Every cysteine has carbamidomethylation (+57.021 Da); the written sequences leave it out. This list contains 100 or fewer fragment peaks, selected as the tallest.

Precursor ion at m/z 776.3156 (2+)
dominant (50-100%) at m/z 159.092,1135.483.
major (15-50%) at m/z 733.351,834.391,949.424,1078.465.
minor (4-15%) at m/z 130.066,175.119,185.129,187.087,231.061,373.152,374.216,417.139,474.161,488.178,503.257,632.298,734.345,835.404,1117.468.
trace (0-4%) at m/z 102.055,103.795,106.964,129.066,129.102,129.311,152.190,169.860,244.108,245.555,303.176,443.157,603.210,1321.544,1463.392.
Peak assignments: y1 +R (175.119) | y2 +Q (303.176) | y3 +A (374.216) | y4 +E (503.257) | y5 +E (632.298) | y6 +T (733.351) | y7 +T (834.391) | y8 +D (949.424) | y9 +E (1078.465) | y10 +G (1135.483) | y11 +W (1321.544) | b2 +DD (231.061) | b3 +W (417.139) | b4 +G (474.161) | b5 +E (603.210) | y10-H2O (1117.468) | internal-WG (244.108) | internal-WGE (373.152) | internal-DWGE (488.178) | imm(E) (102.055) | imm(W) (159.092)
Top hit: DDWGEDTTEEAQR, probability 99%
PTMs: none
Calculated mass: 1550.6121 Da
Cleavages seen: 11 of 12
From protein: Eukaryotic translation initiation factor 5 (EIF5, P55010)
Position in protein: 201-213
Stretches of unproven order: none

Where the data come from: Organism of origin: Homo sapiens. The sample: strain: MCF7; material: cell line. Note that fragmentation was by HCD.